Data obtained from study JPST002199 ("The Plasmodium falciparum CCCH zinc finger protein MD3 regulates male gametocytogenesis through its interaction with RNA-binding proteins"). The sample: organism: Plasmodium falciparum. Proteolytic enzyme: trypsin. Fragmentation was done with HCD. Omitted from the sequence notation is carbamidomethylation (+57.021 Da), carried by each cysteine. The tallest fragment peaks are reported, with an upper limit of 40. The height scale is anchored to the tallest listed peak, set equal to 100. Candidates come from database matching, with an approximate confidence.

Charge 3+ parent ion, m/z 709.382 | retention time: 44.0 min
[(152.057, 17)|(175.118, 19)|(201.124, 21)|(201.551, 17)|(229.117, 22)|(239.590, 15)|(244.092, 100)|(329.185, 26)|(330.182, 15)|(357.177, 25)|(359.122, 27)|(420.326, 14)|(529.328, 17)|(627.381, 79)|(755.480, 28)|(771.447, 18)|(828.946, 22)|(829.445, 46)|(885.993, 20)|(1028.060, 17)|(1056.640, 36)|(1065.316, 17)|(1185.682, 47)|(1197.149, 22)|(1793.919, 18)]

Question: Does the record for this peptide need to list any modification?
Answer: The answer is no.

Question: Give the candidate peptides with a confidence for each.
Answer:
#1 AGDLLDENLESTLKPLLER, 99%

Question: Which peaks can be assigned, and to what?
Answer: 175.118 = y1, 201.124 = DL-CO internal, 229.117 = DL internal, 244.092 = b3, 357.177 = b4, 359.122 = DEN internal, 627.381 = y5, 755.480 = y6, 828.946 = y14 2+, 1028.060 = y18 2+, 1056.640 = y9, 1185.682 = y10

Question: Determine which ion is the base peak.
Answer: The signal at m/z 244.092 corresponds to b3, namely the first 3 residues (AGD), charge 1+.

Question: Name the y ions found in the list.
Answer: y1, y5, y6, y9, y10, y14 and y18.